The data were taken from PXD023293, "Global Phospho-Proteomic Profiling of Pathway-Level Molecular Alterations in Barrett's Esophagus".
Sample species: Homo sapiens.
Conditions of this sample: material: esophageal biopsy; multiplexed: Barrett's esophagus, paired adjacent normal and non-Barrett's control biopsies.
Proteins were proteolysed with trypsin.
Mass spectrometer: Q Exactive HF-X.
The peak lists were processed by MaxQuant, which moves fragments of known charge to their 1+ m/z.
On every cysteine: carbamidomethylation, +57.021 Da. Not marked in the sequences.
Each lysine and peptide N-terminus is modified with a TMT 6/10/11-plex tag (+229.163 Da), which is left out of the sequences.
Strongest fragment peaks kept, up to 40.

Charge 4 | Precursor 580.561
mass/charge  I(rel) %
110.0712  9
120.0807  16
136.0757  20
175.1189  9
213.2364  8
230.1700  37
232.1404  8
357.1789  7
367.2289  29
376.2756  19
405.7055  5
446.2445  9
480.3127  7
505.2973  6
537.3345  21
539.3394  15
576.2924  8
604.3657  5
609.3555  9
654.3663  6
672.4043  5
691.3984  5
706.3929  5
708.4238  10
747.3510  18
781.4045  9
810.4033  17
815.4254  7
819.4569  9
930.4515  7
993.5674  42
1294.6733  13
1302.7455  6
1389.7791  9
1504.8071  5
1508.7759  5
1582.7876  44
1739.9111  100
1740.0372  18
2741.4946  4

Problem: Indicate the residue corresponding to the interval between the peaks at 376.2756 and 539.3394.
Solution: The gap comes to 163.0638. The residue that fits is tyrosine (Y), residue mass 163.0633.

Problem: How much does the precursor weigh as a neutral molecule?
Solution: It is 2318.215 Da, since (m/z − 1.00728) × 4 gives that value.

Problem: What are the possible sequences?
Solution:
1) HIGYDDSSKGFDYK, very high, 99%

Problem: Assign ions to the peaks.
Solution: imm(H) (110.0712), imm(F) (120.0807), imm(Y) (136.0757), whole tag (230.1700), b1 (367.2289), y1 (376.2756), b2 (480.3127), b3 (537.3345), y2 (539.3394), y3 (654.3663), b5 (815.4254), b6 (930.4515), y7 (1302.7455), y8 (1389.7791), y9 (1504.8071)

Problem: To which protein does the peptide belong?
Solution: S-adenosylmethionine synthase isoform type-2 (MAT2A, P31153), residues 89 to 102.

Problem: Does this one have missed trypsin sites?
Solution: Count: 1. Location: after K9.

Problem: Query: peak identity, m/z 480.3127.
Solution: m/z 480.3127 = b2; the first 2 residues (HI), charge 1+.

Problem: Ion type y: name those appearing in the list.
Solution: y1, y2, y3, y7, y8 and y9.